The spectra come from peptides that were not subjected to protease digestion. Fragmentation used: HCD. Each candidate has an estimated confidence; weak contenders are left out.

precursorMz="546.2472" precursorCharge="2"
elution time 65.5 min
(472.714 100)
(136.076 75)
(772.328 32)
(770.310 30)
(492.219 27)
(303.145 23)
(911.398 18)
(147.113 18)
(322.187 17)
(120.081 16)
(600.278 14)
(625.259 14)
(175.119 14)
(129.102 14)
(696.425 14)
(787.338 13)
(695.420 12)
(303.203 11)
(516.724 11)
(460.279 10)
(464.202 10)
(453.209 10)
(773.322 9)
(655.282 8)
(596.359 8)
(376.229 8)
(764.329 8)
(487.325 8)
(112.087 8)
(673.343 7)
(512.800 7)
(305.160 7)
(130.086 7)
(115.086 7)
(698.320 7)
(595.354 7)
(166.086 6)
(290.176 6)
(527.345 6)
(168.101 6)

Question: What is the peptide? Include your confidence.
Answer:
* YRGDYDRF (prob. 99%)

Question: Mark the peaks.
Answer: 112.09 immonium R-NH3, 120.08 immonium F, 136.08 immonium Y, 166.09 y1, 303.15 b2-NH3, 305.16 y2-NH3, 322.19 y2, 492.22 b4, 600.28 y4, 655.28 b5, 770.31 b6, 772.33 y6, 911.40 y7-NH3

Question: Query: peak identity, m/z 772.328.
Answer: The identity of the m/z 772.328 peak is y6: the last 6 residues (GDYDRF), charge 1+.

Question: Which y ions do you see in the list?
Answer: y1, y2, y4 and y6.

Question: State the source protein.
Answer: Heterogeneous nuclear ribonucleoprotein U-like protein 2 (HNRNPUL2, Q1KMD3), residues 694 to 701.

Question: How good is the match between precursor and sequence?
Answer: theoretical_mz=546.2489; error=-3.1 ppm.